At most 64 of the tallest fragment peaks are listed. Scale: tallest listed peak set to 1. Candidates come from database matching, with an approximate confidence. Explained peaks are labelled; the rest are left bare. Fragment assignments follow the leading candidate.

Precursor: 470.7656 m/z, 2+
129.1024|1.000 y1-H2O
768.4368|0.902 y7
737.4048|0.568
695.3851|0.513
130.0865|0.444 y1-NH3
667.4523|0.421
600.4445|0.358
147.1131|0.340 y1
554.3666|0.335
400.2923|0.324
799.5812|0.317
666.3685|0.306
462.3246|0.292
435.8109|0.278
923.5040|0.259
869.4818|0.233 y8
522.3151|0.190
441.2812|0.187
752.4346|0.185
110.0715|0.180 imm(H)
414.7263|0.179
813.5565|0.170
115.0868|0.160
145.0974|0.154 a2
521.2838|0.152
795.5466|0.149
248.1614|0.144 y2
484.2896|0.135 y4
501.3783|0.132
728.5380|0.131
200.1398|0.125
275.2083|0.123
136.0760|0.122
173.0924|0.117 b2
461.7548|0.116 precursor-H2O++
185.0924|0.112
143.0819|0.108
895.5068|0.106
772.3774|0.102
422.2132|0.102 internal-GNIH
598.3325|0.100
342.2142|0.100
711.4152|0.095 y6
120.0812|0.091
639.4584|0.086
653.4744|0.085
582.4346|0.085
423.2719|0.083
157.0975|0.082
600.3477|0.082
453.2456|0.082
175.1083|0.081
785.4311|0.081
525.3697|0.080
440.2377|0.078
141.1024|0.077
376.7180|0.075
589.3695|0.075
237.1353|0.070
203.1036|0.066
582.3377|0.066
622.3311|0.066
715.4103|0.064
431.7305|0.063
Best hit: ATGNIHVTK
ID confidence: 0.99
PTMs: none; Chemical formula: C40H69N13O13; Monoisotopic mass: 939.5138 Da; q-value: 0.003; Protein match: Cadherin-24 (CDH24, Q86UP0); Residues: 97-105
Probable second peptide in the scan: AAAKVILKK/2 at m/z 471.33, with 143.0819 [b2], 275.2083 [y2], 342.2142 [b4], 441.2812 [b5], 501.3783 [y4], 554.3666 [b6], 600.4445 [y5], 667.4523 [b7], 728.5380 [y6], 795.5466 [b8], 799.5812 [y7]

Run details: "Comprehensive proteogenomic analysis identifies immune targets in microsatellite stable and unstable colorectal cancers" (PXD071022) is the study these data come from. Sampled organism(s): Homo sapiens. Note that the peptides were measured with no protease digestion. These spectra were measured on Orbitrap Ascend.